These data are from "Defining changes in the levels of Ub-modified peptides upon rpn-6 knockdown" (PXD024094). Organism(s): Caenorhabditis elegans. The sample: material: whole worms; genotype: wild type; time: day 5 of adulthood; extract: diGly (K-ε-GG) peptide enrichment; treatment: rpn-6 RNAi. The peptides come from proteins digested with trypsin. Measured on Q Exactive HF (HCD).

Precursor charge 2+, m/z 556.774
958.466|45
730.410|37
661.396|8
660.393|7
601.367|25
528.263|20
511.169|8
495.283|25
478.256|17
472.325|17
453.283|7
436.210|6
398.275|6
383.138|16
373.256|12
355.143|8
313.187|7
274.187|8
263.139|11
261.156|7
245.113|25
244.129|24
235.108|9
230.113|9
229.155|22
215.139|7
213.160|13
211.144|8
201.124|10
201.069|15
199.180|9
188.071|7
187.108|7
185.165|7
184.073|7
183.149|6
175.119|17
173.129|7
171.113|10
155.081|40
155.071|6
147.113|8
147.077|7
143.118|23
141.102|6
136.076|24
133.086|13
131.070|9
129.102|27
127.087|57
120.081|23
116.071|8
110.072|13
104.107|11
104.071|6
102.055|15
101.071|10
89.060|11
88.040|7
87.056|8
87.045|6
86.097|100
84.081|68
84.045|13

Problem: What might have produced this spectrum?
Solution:
1. GPC(nem)EEVVVR, high

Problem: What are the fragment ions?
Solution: 84.05 imm. E-H2O, 102.06 imm. E, 127.09 a2, 155.08 b2, 175.12 y1, 274.19 y2, 355.14 a3, 373.26 y3, 383.14 b3, 472.33 y4, 528.26 y8^2, 601.37 y5, 730.41 y6, 958.47 y7

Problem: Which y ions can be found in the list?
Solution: y1, y2, y3, y4, y5, y6, y7 and y8.